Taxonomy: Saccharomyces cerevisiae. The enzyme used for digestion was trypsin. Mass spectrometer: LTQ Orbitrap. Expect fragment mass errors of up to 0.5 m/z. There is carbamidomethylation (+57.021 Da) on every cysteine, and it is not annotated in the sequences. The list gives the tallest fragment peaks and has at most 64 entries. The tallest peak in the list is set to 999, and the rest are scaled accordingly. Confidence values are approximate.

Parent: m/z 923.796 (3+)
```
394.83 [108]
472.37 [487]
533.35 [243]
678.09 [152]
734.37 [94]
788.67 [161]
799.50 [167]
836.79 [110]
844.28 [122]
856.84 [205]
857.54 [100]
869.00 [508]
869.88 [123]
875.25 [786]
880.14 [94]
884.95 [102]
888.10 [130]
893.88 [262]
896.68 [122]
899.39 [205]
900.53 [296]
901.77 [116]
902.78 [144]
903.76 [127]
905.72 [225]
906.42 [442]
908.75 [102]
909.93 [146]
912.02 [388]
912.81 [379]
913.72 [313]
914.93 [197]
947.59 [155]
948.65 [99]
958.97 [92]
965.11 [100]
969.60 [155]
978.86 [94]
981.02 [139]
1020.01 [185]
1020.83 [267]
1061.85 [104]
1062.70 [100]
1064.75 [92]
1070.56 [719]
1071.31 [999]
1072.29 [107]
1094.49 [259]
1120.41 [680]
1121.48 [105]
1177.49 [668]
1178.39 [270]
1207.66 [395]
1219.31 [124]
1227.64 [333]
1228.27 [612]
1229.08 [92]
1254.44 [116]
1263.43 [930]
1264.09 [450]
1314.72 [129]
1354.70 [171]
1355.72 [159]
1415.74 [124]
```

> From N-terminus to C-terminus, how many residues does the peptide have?
Peptide length = 25 residues.

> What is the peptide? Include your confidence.
#1 FPATNVTTILDEIFSGCDSTKPSLR	0.99

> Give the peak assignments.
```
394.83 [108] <y7^2+>
472.37 [487] <y4>
533.35 [243] <unassigned>
678.09 [152] <y12^2+>
734.37 [94] <y13^2+>
788.67 [161] <y7>
799.50 [167] <unassigned>
836.79 [110] <unassigned>
844.28 [122] <unassigned>
856.84 [205] <y15^2+>
857.54 [100] <unassigned>
869.00 [508] <unassigned>
869.88 [123] <unassigned>
875.25 [786] <y24^3+>
880.14 [94] <unassigned>
884.95 [102] <unassigned>
888.10 [130] <unassigned>
893.88 [262] <unassigned>
896.68 [122] <unassigned>
899.39 [205] <unassigned>
900.53 [296] <unassigned>
901.77 [116] <unassigned>
902.78 [144] <unassigned>
903.76 [127] <unassigned>
905.72 [225] <unassigned>
906.42 [442] <unassigned>
908.75 [102] <unassigned>
909.93 [146] <unassigned>
912.02 [388] <unassigned>
912.81 [379] <unassigned>
913.72 [313] <unassigned>
914.93 [197] <unassigned>
947.59 [155] <unassigned>
948.65 [99] <unassigned>
958.97 [92] <unassigned>
965.11 [100] <unassigned>
969.60 [155] <y17^2+>
978.86 [94] <unassigned>
981.02 [139] <unassigned>
1020.01 [185] <y18^2+>
1020.83 [267] <unassigned>
1061.85 [104] <unassigned>
1062.70 [100] <unassigned>
1064.75 [92] <unassigned>
1070.56 [719] <y19^2+>
1071.31 [999] <unassigned>
1072.29 [107] <unassigned>
1094.49 [259] <unassigned>
1120.41 [680] <y20^2+ or y10>
1121.48 [105] <unassigned>
1177.49 [668] <y21^2+>
1178.39 [270] <unassigned>
1207.66 [395] <y11>
1219.31 [124] <unassigned>
1227.64 [333] <y22^2+>
1228.27 [612] <unassigned>
1229.08 [92] <unassigned>
1254.44 [116] <unassigned>
1263.43 [930] <y23^2+>
1264.09 [450] <unassigned>
1314.72 [129] <unassigned>
1354.70 [171] <y12>
1355.72 [159] <y12 iso1>
1415.74 [124] <b13>
```